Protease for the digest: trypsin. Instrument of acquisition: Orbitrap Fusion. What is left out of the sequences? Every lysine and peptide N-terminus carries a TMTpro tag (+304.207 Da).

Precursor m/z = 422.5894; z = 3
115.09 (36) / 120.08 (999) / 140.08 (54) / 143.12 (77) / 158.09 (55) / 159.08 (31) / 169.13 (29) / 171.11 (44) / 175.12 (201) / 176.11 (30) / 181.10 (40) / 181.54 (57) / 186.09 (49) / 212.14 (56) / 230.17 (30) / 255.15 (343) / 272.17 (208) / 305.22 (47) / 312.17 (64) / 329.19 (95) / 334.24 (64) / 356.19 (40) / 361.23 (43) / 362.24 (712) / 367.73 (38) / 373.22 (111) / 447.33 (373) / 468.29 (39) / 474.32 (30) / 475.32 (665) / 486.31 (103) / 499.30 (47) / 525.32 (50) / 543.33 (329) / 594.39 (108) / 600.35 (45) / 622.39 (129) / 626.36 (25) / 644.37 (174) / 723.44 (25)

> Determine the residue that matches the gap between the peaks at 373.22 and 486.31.
The distance between the peaks is 113.09, which fits the residue mass of leucine or isoleucine (L/I), 113.08.

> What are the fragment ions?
{"imm(F)": 120.08, "b1": 362.24, "b2": 475.32, "a2": 447.33, "y2-NH3": 255.15, "y5": 543.33, "y2": 272.17, "y1": 175.12, "y6": 644.37, "b3": 622.39, "y3": 373.22, "a3": 594.39, "y4": 486.31, "int GL-CO": 143.12, "a1": 334.24, "y1-NH3": 158.09, "y5-H2O": 525.32, "intact tag": 305.22, "int GL": 171.11, "y3-NH3": 356.19, "y4-H2O": 468.29, "int TG": 159.08, "b4": 723.44, "y6-H2O": 626.36}

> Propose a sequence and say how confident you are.
  GLFTGLTPR	99%

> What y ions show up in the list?
y1, y2, y3, y4, y5 and y6.

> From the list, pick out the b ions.
b1, b2, b3 and b4.